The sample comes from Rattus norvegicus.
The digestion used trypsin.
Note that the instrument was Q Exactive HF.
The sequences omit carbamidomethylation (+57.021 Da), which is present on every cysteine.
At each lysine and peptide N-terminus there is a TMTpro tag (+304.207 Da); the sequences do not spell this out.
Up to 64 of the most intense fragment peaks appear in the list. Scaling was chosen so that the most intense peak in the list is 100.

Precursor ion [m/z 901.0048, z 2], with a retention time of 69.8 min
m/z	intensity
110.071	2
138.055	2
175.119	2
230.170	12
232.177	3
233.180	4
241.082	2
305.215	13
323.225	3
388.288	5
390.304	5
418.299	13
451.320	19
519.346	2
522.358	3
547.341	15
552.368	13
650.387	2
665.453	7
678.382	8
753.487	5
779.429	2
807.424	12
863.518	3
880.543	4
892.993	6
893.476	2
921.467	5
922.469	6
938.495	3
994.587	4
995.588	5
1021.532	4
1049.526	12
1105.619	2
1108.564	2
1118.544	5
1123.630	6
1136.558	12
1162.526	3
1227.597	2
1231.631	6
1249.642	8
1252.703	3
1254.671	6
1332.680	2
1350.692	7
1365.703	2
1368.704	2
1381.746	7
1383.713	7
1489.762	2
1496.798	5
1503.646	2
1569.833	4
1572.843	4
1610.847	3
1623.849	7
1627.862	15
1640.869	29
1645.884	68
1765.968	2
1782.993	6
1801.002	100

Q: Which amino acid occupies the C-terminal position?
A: K (lysine).

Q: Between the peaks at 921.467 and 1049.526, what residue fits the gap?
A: The separation is 128.059, consistent with glutamine (Q) at residue mass 128.059.

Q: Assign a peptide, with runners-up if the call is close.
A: LEMENQSLTK
Estimated probability: 0.99
Next best: -

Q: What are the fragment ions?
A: p (1801.002), y1 (451.320), b2 (547.341), b1 (418.299), y2 (552.368), intact tag (305.215), b6 (1049.526), b4 (807.424), b7 (1136.558), b3 (678.382), b8 (1249.642), y3 (665.453), b9 (1350.692), y9 (1383.713), y8 (1254.671), b8-H2O (1231.631), y7 (1123.630), b7-H2O (1118.544), a1 (390.304), b5 (921.467), y6 iso1 (995.588), y5 (880.543), y6 (994.587), a6 (1021.532), y5-NH3 (863.518), a4 (779.429), a3 (650.387), b9-H2O (1332.680), a2 (519.346), a5 (893.476), y9-H2O (1365.703), a7 (1108.564), y7-H2O (1105.619)

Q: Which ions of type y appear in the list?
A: y1, y2, y3, y5, y6, y7, y8 and y9.